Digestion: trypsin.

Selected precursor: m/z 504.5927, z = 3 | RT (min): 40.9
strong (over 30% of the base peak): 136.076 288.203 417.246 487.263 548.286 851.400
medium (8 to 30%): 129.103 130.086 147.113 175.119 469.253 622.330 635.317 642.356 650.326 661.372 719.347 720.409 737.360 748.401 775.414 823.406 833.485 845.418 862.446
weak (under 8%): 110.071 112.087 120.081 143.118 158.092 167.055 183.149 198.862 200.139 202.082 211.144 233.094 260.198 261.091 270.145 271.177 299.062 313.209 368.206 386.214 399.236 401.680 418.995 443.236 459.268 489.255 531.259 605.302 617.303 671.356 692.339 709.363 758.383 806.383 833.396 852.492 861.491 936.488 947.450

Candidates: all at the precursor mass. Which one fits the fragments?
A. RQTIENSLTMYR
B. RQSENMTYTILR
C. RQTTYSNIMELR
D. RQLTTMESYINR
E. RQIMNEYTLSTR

C, sequence RQTTYSNIMELR. Compare the matched b and y ions: 2 for A, 2 for B, 12 for C, 2 for D and 1 for E.

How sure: high
Peak annotations:
175.119: y1 +R
288.203: y2 +L
417.246: y3 +E
548.286: y4 +M
661.372: y5 +I
775.414: y6 +N
862.446: y7 +S
386.214: b3 +RQT
487.263: b4 +T
650.326: b5 +Y
737.360: b6 +S
851.400: b7 +N
158.092: y1-NH3
271.177: y2-NH3
399.236: y3-H2O
531.259: y4-NH3
758.383: y6-NH3
845.418: y7-NH3
605.302: y10-H2O++
368.206: b3-H2O
469.253: b4-H2O
719.347: b6-H2O
833.396: b7-H2O
947.450: b8-NH3
459.268: a4
622.330: a5
709.363: a6
823.406: a7
202.082: int(SN)
233.094: int(ME-CO)
261.091: int(ME)
112.087: R-NH3 immonium
136.076: Y immonium